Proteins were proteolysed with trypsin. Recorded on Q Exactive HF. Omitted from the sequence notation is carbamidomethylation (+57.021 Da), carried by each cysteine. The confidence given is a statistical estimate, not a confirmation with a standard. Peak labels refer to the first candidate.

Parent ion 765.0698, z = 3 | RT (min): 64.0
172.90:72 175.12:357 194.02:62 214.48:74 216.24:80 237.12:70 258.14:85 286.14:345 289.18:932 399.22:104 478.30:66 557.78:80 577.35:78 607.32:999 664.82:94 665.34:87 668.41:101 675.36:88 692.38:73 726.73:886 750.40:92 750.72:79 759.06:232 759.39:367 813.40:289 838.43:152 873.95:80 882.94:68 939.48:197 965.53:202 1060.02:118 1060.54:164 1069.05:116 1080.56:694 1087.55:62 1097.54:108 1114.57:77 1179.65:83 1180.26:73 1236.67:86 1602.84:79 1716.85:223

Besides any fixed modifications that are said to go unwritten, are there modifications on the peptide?
None.

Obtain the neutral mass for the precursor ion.
(m/z − 1.00728) × 3 = 2292.188 Da.

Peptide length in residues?
Residues: 20.

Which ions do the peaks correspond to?
175.12 = y1, 258.14 = a3, 286.14 = b3, 289.18 = y4 2+, 399.22 = b4, 478.30 = y3, 557.78 = y9 2+, 577.35 = y4, 607.32 = y10 2+, 664.82 = y11 2+, 668.41 = b6, 675.36 = y5-NH3, 692.38 = y5, 726.73 = y19 3+, 759.06 = parent-H2O 3+, 759.39 = parent-NH3 3+, 813.40 = y14 2+, 838.43 = y6-NH3, 882.94 = y15-NH3 2+, 939.48 = y7-NH3, 965.53 = b9, 1060.02 = b19 2+, 1080.56 = b10, 1097.54 = y9-NH3, 1114.57 = y9, 1179.65 = b11, 1236.67 = b12, 1716.85 = b16

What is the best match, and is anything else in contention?
DGLILRPAEDVGTTYDVFRR, probability 99%